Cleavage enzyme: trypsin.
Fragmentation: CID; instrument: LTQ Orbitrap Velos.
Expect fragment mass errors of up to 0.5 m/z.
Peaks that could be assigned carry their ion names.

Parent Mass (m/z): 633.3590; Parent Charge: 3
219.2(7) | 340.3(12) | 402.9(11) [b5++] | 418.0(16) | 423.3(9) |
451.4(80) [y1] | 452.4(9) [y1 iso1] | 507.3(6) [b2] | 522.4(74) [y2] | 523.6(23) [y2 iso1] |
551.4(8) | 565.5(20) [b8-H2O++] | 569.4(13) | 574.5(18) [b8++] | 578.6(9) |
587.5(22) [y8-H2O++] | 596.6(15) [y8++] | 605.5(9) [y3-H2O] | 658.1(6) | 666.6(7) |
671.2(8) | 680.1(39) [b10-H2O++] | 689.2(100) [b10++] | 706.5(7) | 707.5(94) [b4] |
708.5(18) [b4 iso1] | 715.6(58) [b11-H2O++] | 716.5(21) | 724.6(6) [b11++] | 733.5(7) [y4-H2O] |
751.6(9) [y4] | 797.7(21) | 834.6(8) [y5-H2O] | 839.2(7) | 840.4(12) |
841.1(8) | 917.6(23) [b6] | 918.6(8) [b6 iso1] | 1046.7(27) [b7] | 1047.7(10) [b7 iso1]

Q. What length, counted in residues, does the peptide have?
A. Residue count: 12.

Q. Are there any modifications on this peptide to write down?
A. Yes, it is modified: an iTRAQ 8-plex tag on the N-terminus and an iTRAQ 8-plex tag on K12.

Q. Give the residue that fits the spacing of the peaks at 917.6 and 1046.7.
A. gap=129.1; residue=glutamate (E); residue mass=129.0

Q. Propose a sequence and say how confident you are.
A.
  (+304.21)-SDSLPLETQTAK(+304.21) (99%)

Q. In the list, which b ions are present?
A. b2, b4, b5, b6, b7, b8, b10 and b11.

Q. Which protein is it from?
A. Crystallin beta-gamma domain containing 3 (Crybg3, M0RDY6, Rattus norvegicus), residues 787 to 798.